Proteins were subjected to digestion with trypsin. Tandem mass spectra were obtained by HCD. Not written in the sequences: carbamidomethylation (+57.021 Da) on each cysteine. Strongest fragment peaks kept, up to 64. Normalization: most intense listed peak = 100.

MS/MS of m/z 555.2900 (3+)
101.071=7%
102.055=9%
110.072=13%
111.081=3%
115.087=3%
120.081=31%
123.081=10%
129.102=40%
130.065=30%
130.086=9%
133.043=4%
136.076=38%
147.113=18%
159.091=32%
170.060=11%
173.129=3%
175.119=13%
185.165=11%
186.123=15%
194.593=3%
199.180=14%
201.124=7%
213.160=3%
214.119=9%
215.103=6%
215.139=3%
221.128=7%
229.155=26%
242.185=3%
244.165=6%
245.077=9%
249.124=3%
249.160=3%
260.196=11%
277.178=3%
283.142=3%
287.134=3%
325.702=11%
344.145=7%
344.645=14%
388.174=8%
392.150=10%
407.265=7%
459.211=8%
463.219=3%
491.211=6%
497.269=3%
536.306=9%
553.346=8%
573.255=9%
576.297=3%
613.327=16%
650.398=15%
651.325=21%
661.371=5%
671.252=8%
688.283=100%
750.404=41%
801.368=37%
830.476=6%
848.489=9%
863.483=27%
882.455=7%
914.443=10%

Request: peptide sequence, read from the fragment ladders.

Precursor m/z 555.2900, charge 3+, neutral mass 1662.848 Da.

y fragments, read from the C-terminus, starting with one water and one proton (19.018):
y1 147.113: +128.095 = K
y2 260.196: +113.083 = L/I
y3 407.265: +147.069 = F
y4 536.306: +129.041 = E
y5 651.325: +115.019 = D
y6 750.404: +99.079 = V
y7 863.483: +113.079 = L/I
From the end of the y ladder to the whole peptide (MH+): 800.37 = a gap that this step does not resolve

b series read N-terminus first; origin at a proton (1.007):
b? 388.174: +387.167 = a gap that this step does not resolve
b? 459.211: +71.037 = A
b? 573.255: +114.044 = N
b? 688.283: +115.028 = D
b? 801.368: +113.085 = L/I
b? 914.443: +113.075 = L/I

Putting the steps together: [gap 387.167]ANDLLVDEFLK. This is not a full sequence. L = Leu or Ile.

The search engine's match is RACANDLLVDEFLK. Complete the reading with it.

387.167: RAC(+57.02), 387.169 by calculation
Whole peptide: calculated 1662.840 Da, measured 1662.848.

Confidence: 0.99
Matched peaks: 688.283 b6 | 750.404 y6 | 129.102 y1-H2O | 801.368 b7 | 120.081 imm(F) | 863.483 y7 | 651.325 y5 | 147.113 y1 | 344.645 b6²⁺ | 185.165 internal LV-CO | 260.196 y2 | 914.443 b8 | 573.255 b5 | 536.306 y4 | 245.077 internal DE | 130.086 y1-NH3 | 102.055 imm(E) | 388.174 b3 | 459.211 b4 | 671.252 b6-NH3 | 407.265 y3 | 344.145 internal VDE | 491.211 internal VDEF | 215.103 internal VD | 133.043 imm(C(cam)) | 287.134 b5²⁺ | 213.160 internal LV | 242.185 y2-H2O | 194.593 b3²⁺